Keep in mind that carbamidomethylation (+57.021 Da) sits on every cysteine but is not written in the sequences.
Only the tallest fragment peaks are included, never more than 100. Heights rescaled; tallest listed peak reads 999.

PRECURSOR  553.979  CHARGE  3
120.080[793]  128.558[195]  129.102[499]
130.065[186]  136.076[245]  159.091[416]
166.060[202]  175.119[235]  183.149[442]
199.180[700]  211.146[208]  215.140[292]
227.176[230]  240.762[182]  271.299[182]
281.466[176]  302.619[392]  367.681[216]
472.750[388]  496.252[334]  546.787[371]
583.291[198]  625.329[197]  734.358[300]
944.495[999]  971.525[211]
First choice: LLQTLFPLTHSYAR
Probability correct: 90%
Mods: none
Chemical formula: C78H122N20O20
Calculated monoisotopic mass: 1658.9144 Da
Explained intensity: 61%
Bonds covered: 5 of 13
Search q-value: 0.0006
Organism: Aspergillus brasiliensis
Residues the ladder does not order: Q3-F6, P7-L8, T9-H10, S11-A13
Ion assignments: 175.12 -> y1, 496.25 -> y4, 734.36 -> y6, 367.68 -> y6²⁺, 944.50 -> y8, 472.75 -> y8²⁺, 227.18 -> b2, 199.18 -> a2, 183.15 -> internal PL-CO, 211.15 -> internal PL, 215.14 -> internal TL, 120.08 -> imm F, 136.08 -> imm Y

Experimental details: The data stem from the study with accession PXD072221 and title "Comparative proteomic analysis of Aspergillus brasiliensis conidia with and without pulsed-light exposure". The specimen is from Aspergillus brasiliensis CBS 101740. Sample conditions: strain: CBS 101740; material: conidia; treatment: untreated control; dose: 0 J/cm2. Cleaved with trypsin. Spectra from Q Exactive HF.